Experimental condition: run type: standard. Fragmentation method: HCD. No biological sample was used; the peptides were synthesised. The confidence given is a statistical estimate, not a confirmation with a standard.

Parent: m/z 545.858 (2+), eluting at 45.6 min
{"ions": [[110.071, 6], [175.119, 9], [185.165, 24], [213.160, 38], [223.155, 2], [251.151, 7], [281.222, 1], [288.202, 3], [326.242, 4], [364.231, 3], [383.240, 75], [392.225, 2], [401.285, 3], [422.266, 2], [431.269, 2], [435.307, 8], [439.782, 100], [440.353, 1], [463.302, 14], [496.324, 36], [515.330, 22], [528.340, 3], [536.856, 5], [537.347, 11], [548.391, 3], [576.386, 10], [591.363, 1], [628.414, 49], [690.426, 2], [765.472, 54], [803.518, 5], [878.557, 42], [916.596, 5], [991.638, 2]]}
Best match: VLLHLNLIR, 99%
Modified residues: none; Theoretical neutral mass: 1089.7022 Da
Explained peaks:
439.782,y7++
383.240,y6++
765.472,y6
628.414,y5
878.557,y7
213.160,b2
496.324,y8++
185.165,a2
515.330,y4
463.302,b4
537.347,prec-NH3++
576.386,b5
175.119,y1
435.307,a4
251.151,LH internal
110.071,imm H
916.596,b8
803.518,b7
536.856,prec-H2O++
326.242,b3
288.202,y2
401.285,y3
364.231,LLH internal
548.391,a5
690.426,b6
223.155,LH-CO internal
991.638,y8
431.269,y7-NH3++